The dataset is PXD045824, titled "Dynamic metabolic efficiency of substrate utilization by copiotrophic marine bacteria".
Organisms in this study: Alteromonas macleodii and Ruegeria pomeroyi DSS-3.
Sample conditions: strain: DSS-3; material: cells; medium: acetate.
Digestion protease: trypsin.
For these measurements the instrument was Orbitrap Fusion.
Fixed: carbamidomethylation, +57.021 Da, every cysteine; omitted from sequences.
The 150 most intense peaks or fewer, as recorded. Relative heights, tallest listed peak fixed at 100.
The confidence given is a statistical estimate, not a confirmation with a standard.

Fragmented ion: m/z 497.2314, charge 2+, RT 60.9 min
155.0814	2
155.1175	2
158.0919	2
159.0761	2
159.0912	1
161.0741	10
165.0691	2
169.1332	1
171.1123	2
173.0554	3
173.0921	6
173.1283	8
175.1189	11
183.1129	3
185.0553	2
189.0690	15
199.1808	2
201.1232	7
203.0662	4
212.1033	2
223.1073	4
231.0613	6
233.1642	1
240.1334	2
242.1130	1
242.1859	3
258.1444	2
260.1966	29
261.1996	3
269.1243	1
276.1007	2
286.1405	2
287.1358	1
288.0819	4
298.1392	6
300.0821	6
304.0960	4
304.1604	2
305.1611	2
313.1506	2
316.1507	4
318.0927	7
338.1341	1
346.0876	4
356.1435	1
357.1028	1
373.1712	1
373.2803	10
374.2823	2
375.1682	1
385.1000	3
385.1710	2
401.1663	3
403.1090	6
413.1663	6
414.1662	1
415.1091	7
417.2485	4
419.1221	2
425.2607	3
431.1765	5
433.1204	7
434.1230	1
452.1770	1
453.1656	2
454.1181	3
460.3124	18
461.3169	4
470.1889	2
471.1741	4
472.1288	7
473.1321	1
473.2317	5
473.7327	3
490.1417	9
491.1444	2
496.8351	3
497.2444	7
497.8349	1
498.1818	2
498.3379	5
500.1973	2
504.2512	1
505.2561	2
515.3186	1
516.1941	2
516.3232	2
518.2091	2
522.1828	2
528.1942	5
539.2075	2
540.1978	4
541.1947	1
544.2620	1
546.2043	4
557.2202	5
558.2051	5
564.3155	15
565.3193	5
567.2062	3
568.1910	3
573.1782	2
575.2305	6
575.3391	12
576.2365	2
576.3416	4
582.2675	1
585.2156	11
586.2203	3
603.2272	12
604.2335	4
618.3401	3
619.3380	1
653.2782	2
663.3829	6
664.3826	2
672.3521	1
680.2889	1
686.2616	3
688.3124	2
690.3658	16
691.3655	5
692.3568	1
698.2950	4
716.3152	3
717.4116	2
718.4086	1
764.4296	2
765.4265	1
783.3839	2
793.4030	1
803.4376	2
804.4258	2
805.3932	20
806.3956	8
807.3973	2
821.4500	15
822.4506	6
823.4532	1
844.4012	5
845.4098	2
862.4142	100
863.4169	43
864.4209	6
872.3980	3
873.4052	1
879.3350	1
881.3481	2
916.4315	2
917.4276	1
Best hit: MGDDDSLLK
Match confidence: secure
Other possibilities: none found
PTMs: none
Elemental formula: C40H68N10O17S
Theoretical neutral mass: 992.4485 Da
Error: -0.2 ppm
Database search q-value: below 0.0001
Organism: Ruegeria pomeroyi
Residues whose order the peaks leave open: L8-K9
Peaks accounted for: 260.1966 = y2, 373.2803 = y3, 460.3124 = y4, 575.3391 = y5, 690.3658 = y6, 805.3932 = y7, 862.4142 = y8, 189.0690 = b2, 304.0960 = b3, 419.1221 = b4, 242.1859 = y2-H2O, 672.3521 = y6-H2O, 844.4012 = y8-H2O, 161.0741 = a2, 276.1007 = a3, 173.0554 = internal GD, 173.1283 = internal SL-CO, 183.1129 = internal SL-H2O, 185.0553 = internal DS-H2O, 201.1232 = internal SL, 203.0662 = internal DS, 231.0613 = internal DD, 288.0819 = internal GDD, 298.1392 = internal DSL-H2O, 300.0821 = internal DDS-H2O, 316.1507 = internal DSL, 318.0927 = internal DDS, 346.0876 = internal DDD, 403.1090 = internal GDDD, 431.1765 = internal DDSL, 433.1204 = internal DDDS, 261.1996 = y2 13C, 374.2823 = y3 13C, 434.1230 = internal DDDS 13C, 461.3169 = y4 13C, 576.3416 = y5 13C, 691.3655 = y6 13C, 806.3956 = y7 13C, 807.3973 = y7 13C2, 845.4098 = y8-H2O 13C, 863.4169 = y8 13C, 864.4209 = y8 13C2